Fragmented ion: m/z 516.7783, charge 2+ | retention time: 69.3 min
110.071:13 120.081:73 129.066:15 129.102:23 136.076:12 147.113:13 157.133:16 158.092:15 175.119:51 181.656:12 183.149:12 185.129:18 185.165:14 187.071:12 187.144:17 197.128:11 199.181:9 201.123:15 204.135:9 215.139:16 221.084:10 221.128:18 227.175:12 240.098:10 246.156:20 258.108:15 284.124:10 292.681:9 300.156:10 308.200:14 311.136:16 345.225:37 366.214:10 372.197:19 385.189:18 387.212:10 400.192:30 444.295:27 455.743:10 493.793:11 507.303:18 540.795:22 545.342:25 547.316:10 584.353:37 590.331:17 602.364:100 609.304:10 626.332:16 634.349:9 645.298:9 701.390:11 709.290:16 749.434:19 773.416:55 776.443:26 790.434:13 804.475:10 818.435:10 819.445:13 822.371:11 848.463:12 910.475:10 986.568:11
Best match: [-17.0265]-QATFGTVVAR (confident)
Chemical formula: C46H73N13O14 | Monoisotopic mass: 1031.5400 Da | Matched intensity: 37% | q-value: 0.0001 | Protein match: Phenolphthiocerol/phthiocerol polyketide synthase subunit B (ppsB, P9WQE5) | Protein positions: 518-527 | Organism: Mycobacterium tuberculosis | Order not fixed by the main ion series: Q1-T3
Assigned peaks: imm(F) at 120.081 | y1-17 at 158.092 | y1 at 175.119 | y2 at 246.156 | b3 at 284.124 | y6-18^2+ at 292.681 | y3 at 345.225 | y7-18^2+ at 366.214 | y4 at 444.295 | y5 at 545.342 | y6-18 at 584.353 | y6 at 602.364 | y7 at 749.434

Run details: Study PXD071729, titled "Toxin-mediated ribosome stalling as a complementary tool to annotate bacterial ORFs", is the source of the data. Taxonomy: Mycobacterium tuberculosis H37Rv. The proteins underwent trypsin digestion. The data come from Orbitrap Eclipse.